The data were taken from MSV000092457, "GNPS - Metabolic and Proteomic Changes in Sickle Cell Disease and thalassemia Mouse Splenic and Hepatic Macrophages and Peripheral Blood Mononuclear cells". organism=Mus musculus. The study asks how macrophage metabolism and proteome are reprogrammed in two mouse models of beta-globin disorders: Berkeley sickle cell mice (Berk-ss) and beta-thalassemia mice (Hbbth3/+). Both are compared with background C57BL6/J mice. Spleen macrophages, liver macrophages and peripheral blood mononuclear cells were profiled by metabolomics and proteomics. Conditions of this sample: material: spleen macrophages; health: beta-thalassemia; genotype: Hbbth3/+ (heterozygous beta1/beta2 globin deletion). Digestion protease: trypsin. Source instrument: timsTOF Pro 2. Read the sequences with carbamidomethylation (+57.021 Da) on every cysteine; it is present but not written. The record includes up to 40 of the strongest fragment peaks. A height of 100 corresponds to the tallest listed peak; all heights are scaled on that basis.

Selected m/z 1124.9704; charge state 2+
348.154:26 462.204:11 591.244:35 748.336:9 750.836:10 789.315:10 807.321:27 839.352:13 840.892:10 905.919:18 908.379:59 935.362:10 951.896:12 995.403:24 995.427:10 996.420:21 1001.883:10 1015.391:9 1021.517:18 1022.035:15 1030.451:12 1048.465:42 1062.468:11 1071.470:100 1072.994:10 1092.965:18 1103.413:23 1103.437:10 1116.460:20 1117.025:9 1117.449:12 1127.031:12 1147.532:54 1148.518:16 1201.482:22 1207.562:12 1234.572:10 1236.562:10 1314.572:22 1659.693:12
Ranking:
- M[Oxidation]TVNESEQLVSCSM[Dioxidation]DDTVR - 35%
- another sequence or form - 65%
Observed mass: 2247.926 Da
Peak labels: y8 at 1015.391 | y10 at 1201.482 | y11 at 1314.572 | b3 at 348.154 | b4 at 462.204 | b5 at 591.244 | b7 at 807.321 | b8 at 935.362 | b9 at 1048.465 | b10 at 1147.532 | b11 at 1234.572 | b7-H2O at 789.315 | b9-H2O at 1030.451 | prec-NH3(2+) at 1116.460